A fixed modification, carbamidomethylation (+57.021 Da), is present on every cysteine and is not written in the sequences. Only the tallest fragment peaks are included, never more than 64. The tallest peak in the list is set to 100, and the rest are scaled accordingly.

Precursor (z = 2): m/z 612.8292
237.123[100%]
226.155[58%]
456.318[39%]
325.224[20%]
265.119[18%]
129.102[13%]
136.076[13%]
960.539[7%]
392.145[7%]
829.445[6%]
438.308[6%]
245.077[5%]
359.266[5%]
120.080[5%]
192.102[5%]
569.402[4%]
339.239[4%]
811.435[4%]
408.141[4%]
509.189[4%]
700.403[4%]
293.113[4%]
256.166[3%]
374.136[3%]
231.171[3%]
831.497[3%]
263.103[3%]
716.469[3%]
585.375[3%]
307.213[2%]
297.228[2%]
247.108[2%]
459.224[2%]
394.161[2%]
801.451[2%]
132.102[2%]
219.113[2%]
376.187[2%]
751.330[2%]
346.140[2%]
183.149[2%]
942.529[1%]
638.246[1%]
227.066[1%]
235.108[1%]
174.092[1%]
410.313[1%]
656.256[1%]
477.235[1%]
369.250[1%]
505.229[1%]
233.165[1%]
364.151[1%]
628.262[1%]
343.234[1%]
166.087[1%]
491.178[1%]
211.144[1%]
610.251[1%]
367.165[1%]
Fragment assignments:
132.102 → y1+
231.171 → y2+
359.266 → y3+
456.318 → y4+
569.402 → y5+
716.469 → y6+
831.497 → y7+
960.539 → y8+
265.119 → b2+
394.161 → b3+
509.189 → b4+
656.256 → b5+
438.308 → y4-H2O+
942.529 → y8-H2O+
247.108 → b2-H2O+
491.178 → b4-H2O+
638.246 → b5-H2O+
751.330 → b6-H2O+
237.123 → a2+
628.262 → a5+
183.149 → int LP-CO
211.144 → int LP
226.155 → int PK
227.066 → int ED-H2O
235.108 → int DF-CO
245.077 → int ED
263.103 → int DF
293.113 → int YE
325.224 → int PKV
339.239 → int LPK
374.136 → int EDF-H2O
376.187 → int DFL
392.145 → int EDF
408.141 → int YED
505.229 → int EDFL
120.080 → immonium F
136.076 → immonium Y
First choice: TYEDFLPKVL
How sure: 99%
Modified residues: none; Calculated mass: 1223.6438 Da; Explained intensity: 85%; Backbone bonds with an ion: 8 of 9; Protein match: 4-coumarate--CoA ligase (acs-14, Q19339); Taxon: Caenorhabditis elegans; Order not fixed by the main ion series: T1-Y2

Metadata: Organism(s): Caenorhabditis elegans. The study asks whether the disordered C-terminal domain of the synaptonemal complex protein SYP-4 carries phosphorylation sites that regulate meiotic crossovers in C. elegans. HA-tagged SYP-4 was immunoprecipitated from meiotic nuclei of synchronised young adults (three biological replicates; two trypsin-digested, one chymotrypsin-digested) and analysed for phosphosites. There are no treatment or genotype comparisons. Conditions of this sample: strain: syp-4::ha(ie29); gfp::cosa-1(meIs8); genotype: HA-tagged SYP-4, GFP-tagged COSA-1; material: meiotic nuclei from germline; time: young adult (48 hours after L1); medium: peptone-enriched nematode growth medium with E. coli OP50; treatment: bait: anti-HA antibody (SYP-4::HA); extract: anti-HA immunoprecipitation, in-gel digestion. The digestion used chymotrypsin.